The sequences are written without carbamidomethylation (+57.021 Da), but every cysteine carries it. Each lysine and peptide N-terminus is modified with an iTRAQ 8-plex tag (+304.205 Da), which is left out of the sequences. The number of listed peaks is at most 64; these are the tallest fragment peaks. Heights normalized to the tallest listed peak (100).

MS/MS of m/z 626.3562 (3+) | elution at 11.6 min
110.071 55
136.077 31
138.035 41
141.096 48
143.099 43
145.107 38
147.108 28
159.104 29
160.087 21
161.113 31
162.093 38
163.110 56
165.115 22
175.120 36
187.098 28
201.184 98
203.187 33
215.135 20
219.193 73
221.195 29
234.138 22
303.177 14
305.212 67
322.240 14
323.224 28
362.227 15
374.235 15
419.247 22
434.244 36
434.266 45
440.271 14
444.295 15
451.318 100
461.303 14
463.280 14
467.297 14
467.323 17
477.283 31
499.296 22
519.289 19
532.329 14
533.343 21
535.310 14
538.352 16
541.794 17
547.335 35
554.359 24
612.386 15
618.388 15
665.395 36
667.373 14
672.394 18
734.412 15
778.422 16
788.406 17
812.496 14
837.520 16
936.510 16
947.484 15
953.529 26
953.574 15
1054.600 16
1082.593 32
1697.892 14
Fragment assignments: {"451.32": "y1", "362.23": "b1", "499.30": "b2", "953.57": "b6", "477.28": "b6(2+)", "1082.59": "b7", "541.79": "b7(2+)", "1054.60": "a7", "110.07": "imm H", "305.21": "tag ion"}
Best candidate: GHRLGQEICAK 0.90
Modified residues: only the fixed ones | Calculated mass: 1876.0563 Da | Error: -5.0 ppm | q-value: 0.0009 | Protein match: Brix domain-containing protein (Ahy_B03g067734, A0A445A7S5) | Residues: 11-21 | Order taken from the database: R3-Q6, I8-A10

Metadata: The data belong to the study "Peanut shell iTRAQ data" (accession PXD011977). Species sampled: Arachis hypogaea. Recorded for this sample: run type: fraction series; material: shell; extract: high-pH reversed-phase peptide fraction; itraq channels: mixed treatment conditions. The enzyme used for digestion was trypsin. Spectra from TripleTOF 5600.